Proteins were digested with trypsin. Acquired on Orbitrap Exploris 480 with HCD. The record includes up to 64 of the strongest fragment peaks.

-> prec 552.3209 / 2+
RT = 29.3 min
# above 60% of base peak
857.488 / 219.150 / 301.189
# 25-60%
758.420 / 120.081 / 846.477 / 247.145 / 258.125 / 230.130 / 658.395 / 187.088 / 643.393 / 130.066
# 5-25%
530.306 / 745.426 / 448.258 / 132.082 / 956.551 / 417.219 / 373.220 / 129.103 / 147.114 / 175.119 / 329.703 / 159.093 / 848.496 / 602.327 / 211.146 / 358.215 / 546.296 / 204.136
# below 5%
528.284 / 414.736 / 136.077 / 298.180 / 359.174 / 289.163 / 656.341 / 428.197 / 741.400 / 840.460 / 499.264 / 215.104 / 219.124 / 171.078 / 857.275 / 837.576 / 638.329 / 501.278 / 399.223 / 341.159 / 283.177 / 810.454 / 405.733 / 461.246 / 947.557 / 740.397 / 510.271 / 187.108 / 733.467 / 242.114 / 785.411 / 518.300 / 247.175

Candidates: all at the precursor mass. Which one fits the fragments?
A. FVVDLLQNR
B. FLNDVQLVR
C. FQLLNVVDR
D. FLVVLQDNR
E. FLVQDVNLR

Option A: FVVDLLQNR. Compare the matched b and y ions: 10 for A, 2 for B, 4 for C, 3 for D and 2 for E.

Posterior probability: 0.99
Peak labels:
mz,ion
120.081,imm F
175.119,y(1)
187.108,VD-28 internal
215.104,VD internal
219.150,a(2)
247.145,b(2)
289.163,y(2)
417.219,y(3)
461.246,b(4)
530.306,y(4)
643.393,y(5)
741.400,y(6)-17
758.420,y(6)
840.460,y(7)-17
857.488,y(7)
956.551,y(8)
Likely interfering peptide: AWTSPLFPGK, 2+, precursor 552.30. Ions: y(1) 147.114, y(2) 204.136, b(2) 258.125, y(3) 301.189, b(3) 359.174, y(4) 448.258, b(6) 656.341, y(6) 658.395, y(7) 745.426, y(8) 846.477